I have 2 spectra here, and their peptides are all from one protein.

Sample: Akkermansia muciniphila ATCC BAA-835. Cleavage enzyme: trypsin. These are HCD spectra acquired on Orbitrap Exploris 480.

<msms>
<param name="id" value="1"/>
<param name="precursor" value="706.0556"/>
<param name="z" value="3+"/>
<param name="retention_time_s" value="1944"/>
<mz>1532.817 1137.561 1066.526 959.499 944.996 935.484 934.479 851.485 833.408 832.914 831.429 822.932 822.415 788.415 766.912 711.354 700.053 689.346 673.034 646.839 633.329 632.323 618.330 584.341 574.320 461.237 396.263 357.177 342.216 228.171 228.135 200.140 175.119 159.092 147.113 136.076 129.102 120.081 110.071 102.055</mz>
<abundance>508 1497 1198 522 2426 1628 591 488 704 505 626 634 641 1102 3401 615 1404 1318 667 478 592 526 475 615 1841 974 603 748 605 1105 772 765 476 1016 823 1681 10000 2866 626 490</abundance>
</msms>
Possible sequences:
  VKNIEPGLKAMFVDIGQEK (confidence 0.99)
Peak annotations: {"102.055": "immonium E", "120.081": "immonium F", "129.102": "y1-H2O", "147.113": "y1", "200.140": "internal-KA", "228.135": "internal-NI", "228.171": "b2", "342.216": "b3", "357.177": "internal-NIE", "396.263": "internal-PGLK", "461.237": "y4", "574.320": "y5", "584.341": "b5", "633.329": "y11^2+", "673.034": "y18^3+", "689.346": "y6", "700.053": "parent-H2O^3+", "766.912": "y14^2+", "788.415": "y7", "831.429": "y15^2+", "935.484": "y8", "944.996": "y17^2+", "1066.526": "y9", "1137.561": "y10", "1532.817": "y14"}

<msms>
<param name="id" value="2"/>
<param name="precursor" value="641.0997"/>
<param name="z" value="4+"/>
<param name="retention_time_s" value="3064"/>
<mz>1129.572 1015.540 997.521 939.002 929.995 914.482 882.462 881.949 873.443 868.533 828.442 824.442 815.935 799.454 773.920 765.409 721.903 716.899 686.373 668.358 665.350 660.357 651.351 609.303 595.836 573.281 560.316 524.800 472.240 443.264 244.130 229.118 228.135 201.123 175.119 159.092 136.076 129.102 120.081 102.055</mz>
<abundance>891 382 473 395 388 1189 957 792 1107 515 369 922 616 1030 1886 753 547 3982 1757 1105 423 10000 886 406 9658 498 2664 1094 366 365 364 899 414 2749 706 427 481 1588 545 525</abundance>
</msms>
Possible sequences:
  DLDKTILDTNLEAAYEIARQLR (confidence 0.90)
Peak annotations: {"102.055": "immonium E", "136.076": "immonium Y", "175.119": "y1", "201.123": "a2", "228.135": "internal-NL", "229.118": "b2", "244.130": "internal-DK", "443.264": "y7^2+", "472.240": "b4", "524.800": "y8^2+", "560.316": "y9^2+", "595.836": "y10^2+", "651.351": "y11-H2O^2+", "660.357": "y11^2+", "668.358": "b6-H2O", "686.373": "b6", "716.899": "y12^2+", "765.409": "y13-NH3^2+", "773.920": "y13^2+", "799.454": "b7", "815.935": "y14-NH3^2+", "824.442": "y14^2+", "873.443": "y15-NH3^2+", "881.949": "y15^2+", "914.482": "b8", "997.521": "b9-H2O", "1129.572": "b10"}

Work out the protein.
Ribonuclease G (Amuc_0541, B2UP09).

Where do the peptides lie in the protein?
VKNIEPGLKAMFVDIGQEK (47-65), DLDKTILDTNLEAAYEIARQLR (327-348).

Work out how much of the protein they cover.
The protein has 515 residues and they cover 41 of them (8%).